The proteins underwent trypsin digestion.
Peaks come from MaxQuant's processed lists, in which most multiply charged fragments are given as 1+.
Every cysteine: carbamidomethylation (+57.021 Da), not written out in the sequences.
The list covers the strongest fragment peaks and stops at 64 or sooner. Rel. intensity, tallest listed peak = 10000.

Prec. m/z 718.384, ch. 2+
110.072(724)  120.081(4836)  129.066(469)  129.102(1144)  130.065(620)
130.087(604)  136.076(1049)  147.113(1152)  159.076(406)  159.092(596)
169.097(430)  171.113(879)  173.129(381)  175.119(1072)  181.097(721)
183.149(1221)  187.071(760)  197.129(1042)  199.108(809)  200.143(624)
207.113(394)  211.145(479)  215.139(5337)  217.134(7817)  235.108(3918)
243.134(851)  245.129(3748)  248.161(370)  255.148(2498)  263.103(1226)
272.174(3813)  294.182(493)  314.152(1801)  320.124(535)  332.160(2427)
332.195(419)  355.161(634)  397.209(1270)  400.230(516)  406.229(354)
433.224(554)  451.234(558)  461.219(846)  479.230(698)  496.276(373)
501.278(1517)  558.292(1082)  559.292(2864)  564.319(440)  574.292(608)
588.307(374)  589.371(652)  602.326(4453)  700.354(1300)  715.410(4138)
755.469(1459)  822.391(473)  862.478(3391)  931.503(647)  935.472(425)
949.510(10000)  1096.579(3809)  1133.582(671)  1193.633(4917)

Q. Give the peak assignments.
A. y1 +R at 175.119 | y2 +P at 272.174 | y3 +Q at 400.230 | y4 +T at 501.278 | y5 +T at 602.326 | y6 +L at 715.410 | y7 +F at 862.478 | y8 +S at 949.510 | y9 +F at 1096.579 | y10 +P at 1193.633 | b2 +EI at 243.134 | b5 +PFS at 574.292 | y2-17 at 255.148 | y8-18 at 931.503 | a2 at 215.139 | internal IP-28 at 183.149 | internal FS-28 at 207.113 | internal IP at 211.145 | internal PF-28 at 217.134 | internal FS at 235.108 | internal PF at 245.129 | internal PFS-18 at 314.152 | internal PFS at 332.160 | internal PFSF at 479.230 | imm(F) at 120.081

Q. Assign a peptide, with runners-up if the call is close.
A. EIPFSFLTTQPR
Conf.: very high, 99%
Next best: none in contention